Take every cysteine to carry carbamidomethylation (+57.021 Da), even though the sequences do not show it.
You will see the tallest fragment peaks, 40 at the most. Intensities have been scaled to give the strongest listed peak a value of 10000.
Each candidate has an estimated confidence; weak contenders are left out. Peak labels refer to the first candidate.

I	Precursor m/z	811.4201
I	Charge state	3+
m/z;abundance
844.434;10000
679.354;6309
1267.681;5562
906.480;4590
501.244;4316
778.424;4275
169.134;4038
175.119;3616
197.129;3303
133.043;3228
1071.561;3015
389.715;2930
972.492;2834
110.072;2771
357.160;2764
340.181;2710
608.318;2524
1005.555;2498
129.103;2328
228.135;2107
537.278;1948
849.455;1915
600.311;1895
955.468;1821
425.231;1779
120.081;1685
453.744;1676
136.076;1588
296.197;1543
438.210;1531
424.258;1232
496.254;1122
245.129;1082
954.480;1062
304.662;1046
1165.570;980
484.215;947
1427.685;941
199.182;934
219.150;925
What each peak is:
y1: 175.119
y5: 501.244
y6: 600.311
y8: 844.434
y9: 972.492
y10: 1071.561
y12: 1267.681
b4: 438.210
b5: 537.278
b6: 608.318
b6++: 304.662
b7: 679.354
b7++: 340.181
b8: 778.424
b8++: 389.715
b9: 849.455
b9++: 425.231
b10: 906.480
b10++: 453.744
b11: 1005.555
b12: 1165.570
y5-NH3: 484.215
y9-H2O: 954.480
y9-NH3: 955.468
PV-CO internal: 169.134
PV internal: 197.129
VQ internal: 228.135
PF internal: 245.129
PVV internal: 296.197
VCP internal: 357.160
PVVQ internal: 424.258
immonium H: 110.072
immonium F: 120.081
immonium C(cam): 133.043
Interpretation: HSNVVAAVAGVCPVVQPFVGPGDR
Posterior probability: 99%
PTMs: only the fixed ones; Theoretical neutral mass: 2431.2430 Da; Share of listed intensity explained: 92%; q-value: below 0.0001; Protein match: Acyl-CoA synthetase (NCU04380, Q7RZ92); Location: 291-314; Organism: Neurospora crassa; Observed mass: 2431.238 Da; Order taken from the database: H1-V4, P13-V14, P17-F18, G20-D23

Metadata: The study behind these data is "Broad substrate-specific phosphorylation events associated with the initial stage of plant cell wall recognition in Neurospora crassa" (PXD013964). Taxonomy: Neurospora crassa. Digestion protease: trypsin. Acquisition was done on Q Exactive.